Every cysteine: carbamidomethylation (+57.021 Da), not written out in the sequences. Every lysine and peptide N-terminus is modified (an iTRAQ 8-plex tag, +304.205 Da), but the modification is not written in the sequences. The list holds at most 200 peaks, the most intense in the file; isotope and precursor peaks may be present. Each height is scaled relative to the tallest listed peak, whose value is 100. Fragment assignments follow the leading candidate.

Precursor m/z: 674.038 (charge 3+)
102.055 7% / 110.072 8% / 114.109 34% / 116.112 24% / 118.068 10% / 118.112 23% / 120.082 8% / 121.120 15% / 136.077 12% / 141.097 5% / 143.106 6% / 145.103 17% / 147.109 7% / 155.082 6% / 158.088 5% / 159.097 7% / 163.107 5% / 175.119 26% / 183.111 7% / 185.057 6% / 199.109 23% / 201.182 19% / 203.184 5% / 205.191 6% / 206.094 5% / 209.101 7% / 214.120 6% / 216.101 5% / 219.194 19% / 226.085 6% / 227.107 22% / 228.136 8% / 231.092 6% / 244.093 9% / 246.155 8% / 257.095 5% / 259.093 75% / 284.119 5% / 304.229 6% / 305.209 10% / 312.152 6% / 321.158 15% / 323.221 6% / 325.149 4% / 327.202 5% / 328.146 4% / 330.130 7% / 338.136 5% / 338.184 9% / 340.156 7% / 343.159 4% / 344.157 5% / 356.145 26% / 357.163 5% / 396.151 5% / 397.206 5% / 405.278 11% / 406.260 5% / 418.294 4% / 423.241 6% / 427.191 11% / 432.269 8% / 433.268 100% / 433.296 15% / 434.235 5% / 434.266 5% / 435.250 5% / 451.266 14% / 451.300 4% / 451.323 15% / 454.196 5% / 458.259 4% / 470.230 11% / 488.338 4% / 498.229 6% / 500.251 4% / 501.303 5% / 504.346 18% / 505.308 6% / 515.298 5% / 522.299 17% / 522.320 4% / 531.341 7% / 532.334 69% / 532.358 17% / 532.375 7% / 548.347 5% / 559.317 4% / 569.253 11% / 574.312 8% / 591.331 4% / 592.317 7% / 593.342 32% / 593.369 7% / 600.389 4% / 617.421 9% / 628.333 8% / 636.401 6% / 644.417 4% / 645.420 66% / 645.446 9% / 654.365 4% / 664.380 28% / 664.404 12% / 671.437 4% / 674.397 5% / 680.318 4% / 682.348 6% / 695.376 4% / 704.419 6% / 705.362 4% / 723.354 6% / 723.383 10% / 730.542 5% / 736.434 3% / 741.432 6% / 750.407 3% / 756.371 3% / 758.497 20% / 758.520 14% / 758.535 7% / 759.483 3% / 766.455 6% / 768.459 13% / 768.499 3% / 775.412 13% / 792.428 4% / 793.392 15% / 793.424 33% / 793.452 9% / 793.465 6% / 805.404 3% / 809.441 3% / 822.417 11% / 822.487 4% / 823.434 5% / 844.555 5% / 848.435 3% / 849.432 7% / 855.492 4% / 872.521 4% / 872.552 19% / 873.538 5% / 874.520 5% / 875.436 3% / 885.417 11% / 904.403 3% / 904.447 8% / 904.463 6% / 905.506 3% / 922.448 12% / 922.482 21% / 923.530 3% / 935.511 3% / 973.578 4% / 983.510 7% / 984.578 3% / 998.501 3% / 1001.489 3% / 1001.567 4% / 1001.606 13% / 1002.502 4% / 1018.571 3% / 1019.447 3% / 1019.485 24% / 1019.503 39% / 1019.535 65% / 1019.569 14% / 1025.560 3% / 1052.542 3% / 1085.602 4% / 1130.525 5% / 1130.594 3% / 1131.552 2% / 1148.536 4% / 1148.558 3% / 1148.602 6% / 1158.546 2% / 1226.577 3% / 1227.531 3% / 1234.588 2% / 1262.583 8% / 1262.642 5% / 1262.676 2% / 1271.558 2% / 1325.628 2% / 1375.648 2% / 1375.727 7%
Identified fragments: 433.268 b1, 259.093 int EE, 532.334 b2, 645.420 b3, 1019.503 y9, 114.109 reporter ion, 793.424 y7, 593.342 y5, 664.380 y6, 175.119 y1, 356.145 int EPE, 116.112 reporter ion, 118.112 reporter ion, 758.497 b4, 872.552 b5, 504.346 a2, 522.299 y4, 321.158 y2-NH3, 121.120 reporter ion, 451.266 y3, 1001.606 b6, 775.412 y7-H2O, 922.448 y8, 136.077 immonium Y, 405.278 a1, 569.253 int PEEAAA, 305.209 tag ion, 244.093 int NE, 338.184 y2, 617.421 a3, 228.136 int LN, 904.447 y8-H2O, 1262.583 y11, 330.130 int EEA, 102.055 immonium E, 214.120 int AAA, 327.202 int AAAL, 338.136 int EPE-H2O, 434.235 y3-NH3, 844.555 a5, 1130.525 y10-H2O, 397.206 y7(2+), 1002.502 y9-NH3, 343.159 int EAAA, 984.578 b6-NH3, 1001.489 y9-H2O, 1148.558 y10
Suggested sequence: QVLLNEPEEAAALYR
Estimated confidence: 0.99
Chemical formula: C83[13C]7H146N23[15N]O28 | Theoretical neutral mass: 2019.0944 Da | Share of listed intensity explained: 48% | Bonds covered: 14 of 14 | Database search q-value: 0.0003 | Observed mass: 2019.092 Da | Residues the ladder does not order: none

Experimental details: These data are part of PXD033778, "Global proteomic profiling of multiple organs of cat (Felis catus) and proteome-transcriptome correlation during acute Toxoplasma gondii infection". The sample originates from Felis catus. Sample details: time: 7 days post-infection. The digesting enzyme was trypsin. Which instrument? TripleTOF 5600.